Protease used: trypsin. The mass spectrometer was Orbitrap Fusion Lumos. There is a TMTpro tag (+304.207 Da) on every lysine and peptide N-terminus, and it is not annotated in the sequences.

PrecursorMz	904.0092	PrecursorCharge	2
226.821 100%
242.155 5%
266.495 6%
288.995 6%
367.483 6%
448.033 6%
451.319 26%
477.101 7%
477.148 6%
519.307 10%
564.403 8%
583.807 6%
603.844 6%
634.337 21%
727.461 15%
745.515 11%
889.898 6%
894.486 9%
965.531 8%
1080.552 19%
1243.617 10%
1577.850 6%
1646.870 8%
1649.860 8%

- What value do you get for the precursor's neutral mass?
  The value is 1806.004 Da, the product of (m/z − 1.00728) and 2.

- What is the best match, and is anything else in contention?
  VDDLFADYIK [very high, 99%]

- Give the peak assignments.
  y1	451.319
b2	519.307
y2	564.403
b3	634.337
y3	727.461
b5	894.486
b6	965.531
b7	1080.552
b8	1243.617

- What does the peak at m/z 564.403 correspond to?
  The identity of the m/z 564.403 peak is y2: the last 2 residues (IK), charge 1+.

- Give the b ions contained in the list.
  b2, b3, b5, b6, b7 and b8.

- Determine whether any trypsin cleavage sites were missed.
  No missed cleavages.

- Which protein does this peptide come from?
  Uncharacterized protein (Bd1991, Q6MLL6), residues 136 to 145.